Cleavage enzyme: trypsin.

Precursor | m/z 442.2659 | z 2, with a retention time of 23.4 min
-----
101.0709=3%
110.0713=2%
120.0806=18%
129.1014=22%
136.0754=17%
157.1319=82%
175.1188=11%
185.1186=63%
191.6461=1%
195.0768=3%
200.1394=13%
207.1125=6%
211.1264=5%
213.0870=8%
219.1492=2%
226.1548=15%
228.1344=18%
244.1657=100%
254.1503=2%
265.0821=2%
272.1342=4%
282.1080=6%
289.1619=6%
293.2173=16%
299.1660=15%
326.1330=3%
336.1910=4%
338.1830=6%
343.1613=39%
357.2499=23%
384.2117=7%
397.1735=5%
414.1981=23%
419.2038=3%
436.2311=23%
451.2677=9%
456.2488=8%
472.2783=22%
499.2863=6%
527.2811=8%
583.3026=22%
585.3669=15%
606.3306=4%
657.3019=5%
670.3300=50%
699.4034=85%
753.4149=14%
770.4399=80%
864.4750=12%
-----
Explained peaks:
y2 244.1657
y6 699.4034
a2 157.1319
y7 770.4399
NID internal 343.1613
y3 357.2499
ANID internal 414.1981
y4 472.2783
y1-H2O 129.1014
NI internal 228.1344
y2-H2O 226.1548
y5 585.3669
y7-NH3 753.4149
NI-CO internal 200.1394
b5 527.2811
NIDL internal 456.2488
a5 499.2863
Sequence: LANIDLPK (99%)
Modified residues: none
Elemental formula: C40H70N10O12
Mass error: -0.2 ppm
Intensity explained: 63%
Cleavages seen: 6 of 7
Termini: one end was not made by the enzyme